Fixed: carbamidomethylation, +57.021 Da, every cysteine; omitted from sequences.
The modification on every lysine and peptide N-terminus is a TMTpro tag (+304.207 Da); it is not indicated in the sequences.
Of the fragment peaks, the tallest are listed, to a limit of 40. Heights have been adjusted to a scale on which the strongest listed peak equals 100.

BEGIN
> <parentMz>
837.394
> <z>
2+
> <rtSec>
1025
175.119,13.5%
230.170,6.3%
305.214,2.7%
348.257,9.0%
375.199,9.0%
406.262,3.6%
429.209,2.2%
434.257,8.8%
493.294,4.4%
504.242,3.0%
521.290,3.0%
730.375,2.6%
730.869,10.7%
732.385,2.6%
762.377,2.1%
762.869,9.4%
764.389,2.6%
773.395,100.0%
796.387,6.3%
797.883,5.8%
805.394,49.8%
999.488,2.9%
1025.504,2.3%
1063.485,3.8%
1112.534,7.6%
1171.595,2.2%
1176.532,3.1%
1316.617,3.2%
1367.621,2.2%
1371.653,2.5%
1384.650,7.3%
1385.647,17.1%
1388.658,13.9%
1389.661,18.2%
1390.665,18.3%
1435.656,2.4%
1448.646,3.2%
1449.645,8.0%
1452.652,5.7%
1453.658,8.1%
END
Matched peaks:
175.119  y1
375.199  y3
504.242  y4
434.257  b1
521.290  b2
796.387  b4
1176.532  y10-CH4SO
732.385  b4-CH4SO
406.262  a1
493.294  a2
805.394  precursor-CH4SO++
305.214  whole tag
Top hit: ESM[Oxidation]QM[Oxidation]QVEAER (0.90)
PTMs: oxidation on M3 and oxidation on M5 | Formula: C60[13C]7H113N17[15N]2O26S2 | Share of listed intensity explained: 28% | Bond coverage: 6 of 10 | From protein: Stomatin-like protein 2, mitochondrial (STOML2, Q9UJZ1)

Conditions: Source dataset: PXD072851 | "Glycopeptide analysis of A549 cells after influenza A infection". Sample details: organism: Homo sapiens; influenza A virus; strain: A549; material: cells; fraction: F13. Cleaved with trypsin. Which fragmentation method? HCD.